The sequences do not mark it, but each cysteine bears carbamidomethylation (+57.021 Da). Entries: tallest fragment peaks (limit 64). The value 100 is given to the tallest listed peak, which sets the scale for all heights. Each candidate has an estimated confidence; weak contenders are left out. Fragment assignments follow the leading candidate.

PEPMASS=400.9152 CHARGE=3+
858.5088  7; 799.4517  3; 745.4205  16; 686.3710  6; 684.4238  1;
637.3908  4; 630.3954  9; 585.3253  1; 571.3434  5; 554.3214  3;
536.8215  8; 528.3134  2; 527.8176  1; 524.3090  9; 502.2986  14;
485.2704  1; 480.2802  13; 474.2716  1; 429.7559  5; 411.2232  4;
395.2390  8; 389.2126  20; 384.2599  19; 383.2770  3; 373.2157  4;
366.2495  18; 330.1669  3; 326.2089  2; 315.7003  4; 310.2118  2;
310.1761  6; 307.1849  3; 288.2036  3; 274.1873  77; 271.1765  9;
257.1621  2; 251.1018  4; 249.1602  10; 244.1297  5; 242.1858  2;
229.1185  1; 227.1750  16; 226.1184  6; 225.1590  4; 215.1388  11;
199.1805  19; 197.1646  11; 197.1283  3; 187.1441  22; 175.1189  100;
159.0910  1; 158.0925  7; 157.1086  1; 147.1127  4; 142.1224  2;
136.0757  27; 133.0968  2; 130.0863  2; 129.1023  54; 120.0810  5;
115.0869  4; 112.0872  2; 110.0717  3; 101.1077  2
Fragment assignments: {"175.1189": "y1", "274.1873": "y2", "389.2126": "y3", "502.2986": "y4", "630.3954": "y5", "315.7003": "y5^2+", "745.4205": "y6", "373.2157": "y6^2+", "858.5088": "y7", "429.7559": "y7^2+", "480.2802": "y8^2+", "536.8215": "y9^2+", "242.1858": "b2", "571.3434": "b5", "157.1086": "y1-18", "158.0925": "y1-17", "257.1621": "y2-17", "485.2704": "y4-17", "307.1849": "y5-17^2+", "527.8176": "y9-18^2+", "528.3134": "y9-17^2+", "225.1590": "b2-17", "326.2089": "b3-17", "554.3214": "b5-17", "101.1077": "a1", "395.2390": "parent-17^3+", "187.1441": "int(LT-28)", "197.1283": "int(LT-18)", "215.1388": "int(LT)", "229.1185": "int(LD)", "244.1297": "int(DK)", "330.1669": "int(TLD)", "112.0872": "R-17 immonium"}
Match: KLTLDKLDVR 0.99
Mods: none
Calculated mass: 1199.7238 Da
Precursor mass error: -0.0 ppm
Backbone bonds with an ion: 9 of 9
Species: Homo sapiens
Measured neutral mass: 1199.724 Da
Residues the ladder does not order: none

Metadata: The analysed material came from Homo sapiens. Sample conditions: material: ejaculated spermatozoa. Proteins were digested with trypsin. Spectra were acquired by HCD fragmentation.